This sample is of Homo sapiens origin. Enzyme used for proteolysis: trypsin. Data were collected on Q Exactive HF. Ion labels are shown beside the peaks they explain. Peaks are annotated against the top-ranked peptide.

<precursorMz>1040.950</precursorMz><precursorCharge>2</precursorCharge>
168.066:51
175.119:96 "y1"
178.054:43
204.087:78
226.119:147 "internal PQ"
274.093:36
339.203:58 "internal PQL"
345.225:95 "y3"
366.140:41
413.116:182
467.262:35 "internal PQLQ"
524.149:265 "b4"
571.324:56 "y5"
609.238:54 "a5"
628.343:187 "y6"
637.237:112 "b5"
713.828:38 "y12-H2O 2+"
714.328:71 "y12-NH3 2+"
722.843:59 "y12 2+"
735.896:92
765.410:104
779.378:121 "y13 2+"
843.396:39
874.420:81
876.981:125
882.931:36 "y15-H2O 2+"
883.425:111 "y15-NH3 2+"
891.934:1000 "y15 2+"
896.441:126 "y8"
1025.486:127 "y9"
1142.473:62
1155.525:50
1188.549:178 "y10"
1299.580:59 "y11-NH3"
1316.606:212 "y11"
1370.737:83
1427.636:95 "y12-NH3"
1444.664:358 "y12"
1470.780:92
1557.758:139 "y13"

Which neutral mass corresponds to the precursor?
2079.885 Da, where the mass equals 2 times (m/z − 1.00728).

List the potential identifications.
* M(ox)C(triox)PQLQQYEMHGPEGLR (0.90)